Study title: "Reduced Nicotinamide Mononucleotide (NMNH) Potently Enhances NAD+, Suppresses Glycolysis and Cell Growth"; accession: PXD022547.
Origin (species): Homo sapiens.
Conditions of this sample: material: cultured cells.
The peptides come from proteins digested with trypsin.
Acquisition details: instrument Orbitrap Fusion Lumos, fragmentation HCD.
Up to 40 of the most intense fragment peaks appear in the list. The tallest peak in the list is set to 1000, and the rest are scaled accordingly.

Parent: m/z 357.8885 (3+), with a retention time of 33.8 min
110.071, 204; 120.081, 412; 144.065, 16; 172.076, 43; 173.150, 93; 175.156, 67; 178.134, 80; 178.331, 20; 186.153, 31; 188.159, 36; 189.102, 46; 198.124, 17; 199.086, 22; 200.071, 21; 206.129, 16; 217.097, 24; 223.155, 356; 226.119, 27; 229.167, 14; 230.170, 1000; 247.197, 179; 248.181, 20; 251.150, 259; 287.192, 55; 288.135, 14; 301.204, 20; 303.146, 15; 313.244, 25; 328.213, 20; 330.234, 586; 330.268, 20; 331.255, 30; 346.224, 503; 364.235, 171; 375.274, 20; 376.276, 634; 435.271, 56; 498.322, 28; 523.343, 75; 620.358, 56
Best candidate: HILANFK[TMT6plex] - 0.98
Modified residues: a TMT 6/10/11-plex tag on K7
Elemental formula: C48[13C]4H83N12[15N]O11
Calculated mass: 1070.6440 Da
Error: -0.3 ppm
Matched intensity: 70%
Neutral mass: 1070.644 Da
Residues whose order the peaks leave open: H1-I2
Peak identities: cleaved tag = 230.170, y1+ = 376.276, b3-H2O+ = 346.224, immonium F = 120.081, a2+ = 223.155, b2+ = 251.150, immonium H = 110.071, b3+ = 364.235, y2+ = 523.343, y3-NH3+ = 620.358, b4+ = 435.271